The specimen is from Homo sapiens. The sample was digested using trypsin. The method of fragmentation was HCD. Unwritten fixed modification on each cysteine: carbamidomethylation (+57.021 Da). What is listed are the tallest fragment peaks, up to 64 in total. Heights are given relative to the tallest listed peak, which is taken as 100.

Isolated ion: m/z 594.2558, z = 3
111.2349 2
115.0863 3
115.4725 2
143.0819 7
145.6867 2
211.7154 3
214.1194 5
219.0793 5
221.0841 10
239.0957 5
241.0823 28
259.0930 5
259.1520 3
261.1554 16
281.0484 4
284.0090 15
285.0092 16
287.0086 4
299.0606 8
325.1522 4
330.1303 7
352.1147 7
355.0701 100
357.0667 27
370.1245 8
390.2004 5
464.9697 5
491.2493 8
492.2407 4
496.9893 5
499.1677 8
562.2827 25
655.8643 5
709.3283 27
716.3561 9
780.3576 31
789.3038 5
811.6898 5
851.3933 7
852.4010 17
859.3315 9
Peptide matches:
  EEEEEAAAAAAM(ox)ATEGGK | confident, 99%
Formula: C70H113N19O33S | Protein match: Transcription factor Sp4 (SP4, Q02446) | Measured neutral mass: 1779.746 Da | Residues the ladder does not order: E3-A8, G16-K18
What each peak is:
214.1194: int. AAA
241.0823: b2-H2O
259.0930: b2
261.1554: y3
330.1303: int. EEA
370.1245: b3-H2O
390.2004: y4
491.2493: y5
499.1677: b4-H2O
562.2827: y6
709.3283: y7
716.3561: y8-CH4SO
780.3576: y8
851.3933: y9
859.3315: b8